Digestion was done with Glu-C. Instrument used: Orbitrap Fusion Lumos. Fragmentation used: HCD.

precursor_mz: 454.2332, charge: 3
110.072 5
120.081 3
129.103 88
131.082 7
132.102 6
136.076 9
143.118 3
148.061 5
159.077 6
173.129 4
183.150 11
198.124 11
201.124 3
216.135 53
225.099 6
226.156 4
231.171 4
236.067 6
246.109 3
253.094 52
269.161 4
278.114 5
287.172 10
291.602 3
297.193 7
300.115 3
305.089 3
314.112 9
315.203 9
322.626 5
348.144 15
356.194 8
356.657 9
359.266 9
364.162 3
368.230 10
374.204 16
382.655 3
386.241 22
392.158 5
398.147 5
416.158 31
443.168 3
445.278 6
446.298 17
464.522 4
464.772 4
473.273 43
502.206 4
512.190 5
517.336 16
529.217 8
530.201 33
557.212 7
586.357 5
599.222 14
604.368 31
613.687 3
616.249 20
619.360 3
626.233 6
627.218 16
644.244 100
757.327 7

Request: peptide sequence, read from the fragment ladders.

The precursor m/z of 454.2332 at charge 3+ translates to a neutral mass of 1359.678 Da.

y-ion series, C-terminus onward, starting at 19.018 (water plus a proton):
y1 132.102: +113.084 = L/I
y2 231.171: +99.069 = V
y3 359.266: +128.095 = K
y4 446.298: +87.032 = S
y5 517.336: +71.038 = A
y6 604.368: +87.032 = S
How far from the last y ion to MH+? 756.32 = a gap, left open

Take a proton (1.007) as the start and read the b series from the N-terminus:
b2 253.094: +252.087 = a gap consistent with D + H
b3 416.158: +163.064 = Y
b4 530.201: +114.043 = N
b5 644.244: +114.043 = N
b6 757.327: +113.083 = L/I

Combined: <gap 252.087>YNNLSASKVL. These steps give only the mass of each gap. I and L are not distinguished.

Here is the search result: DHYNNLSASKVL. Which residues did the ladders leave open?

DH weighs 252.086, for the gap of 252.087.
Its calculated mass is 1359.678 Da, and the precursor gives 1359.678.

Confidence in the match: 99%
Annotated peaks:
110.072	H immonium
131.082	internal SA-CO
132.102	y1
136.076	Y immonium
159.077	internal SA
173.129	internal LS-CO
198.124	internal SK-H2O
201.124	internal LS
216.135	internal SK
225.099	a2
231.171	y2
246.109	internal SAS
253.094	b2
269.161	internal ASK-H2O
278.114	internal YN
287.172	internal ASK
297.193	internal SKV-H2O
314.112	b5-NH3^2+
315.203	internal SKV
322.626	b5^2+
359.266	y3
374.204	internal SASK
386.241	internal ASKV
392.158	internal YNN
398.147	b3-H2O
416.158	b3
446.298	y4
473.273	y9^2+
502.206	a4
512.190	b4-H2O
517.336	y5
529.217	internal HYNN
530.201	b4
586.357	y6-H2O
604.368	y6
616.249	a5
626.233	b5-H2O
627.218	b5-NH3
644.244	b5
757.327	b6